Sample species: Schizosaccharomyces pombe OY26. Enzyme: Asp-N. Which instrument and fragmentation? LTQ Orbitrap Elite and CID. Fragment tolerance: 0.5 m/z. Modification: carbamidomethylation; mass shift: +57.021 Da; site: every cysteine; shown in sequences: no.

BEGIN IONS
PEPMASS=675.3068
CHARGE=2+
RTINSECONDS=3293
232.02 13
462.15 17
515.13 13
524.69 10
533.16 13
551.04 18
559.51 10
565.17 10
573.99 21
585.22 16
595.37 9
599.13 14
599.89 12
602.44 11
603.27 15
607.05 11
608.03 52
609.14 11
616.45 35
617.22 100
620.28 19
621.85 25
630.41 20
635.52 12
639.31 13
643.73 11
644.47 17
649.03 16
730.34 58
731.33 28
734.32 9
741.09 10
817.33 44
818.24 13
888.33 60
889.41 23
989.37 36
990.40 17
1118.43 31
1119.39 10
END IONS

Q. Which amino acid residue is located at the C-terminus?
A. Valine (V).

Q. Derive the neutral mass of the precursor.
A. Neutral mass = 2 × (m/z − 1.00728) = 1348.599 Da.

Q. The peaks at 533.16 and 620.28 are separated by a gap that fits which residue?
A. The two peaks differ by 87.12; this matches serine (S), residue mass 87.03.

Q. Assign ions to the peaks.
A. 232.02 y2+ +NV | 462.15 y4+ +TE | 533.16 y5+ +A | 620.28 y6+ +S | 889.41 y8+ +RI | 617.22 b5+ | 730.34 b6+ +I | 817.33 b7+ +S | 888.33 b8+ +A | 989.37 b9+ +T | 1118.43 b10+ +E | 515.13 y5-H2O+ | 599.13 b5-H2O+ | 731.33 b6+ M+1 | 818.24 b7+ M+1 | 990.40 b9+ M+1 | 1119.39 b10+ M+1

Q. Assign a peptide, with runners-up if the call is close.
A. DACNRISATENV
Estimated probability: 99%

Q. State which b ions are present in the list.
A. b5, b6, b7, b8, b9 and b10.

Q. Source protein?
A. Probable phosphoserine phosphatase (SPBC3H7.07c, O74382), residues 51 to 62.

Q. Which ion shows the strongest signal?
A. The annotation at m/z 617.22 is b5+, which stands for the first 5 residues (DACNR), charge 1+.

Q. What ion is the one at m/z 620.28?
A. For m/z 620.28, the assignment is y6+: the last 6 residues (SATENV), charge 1+.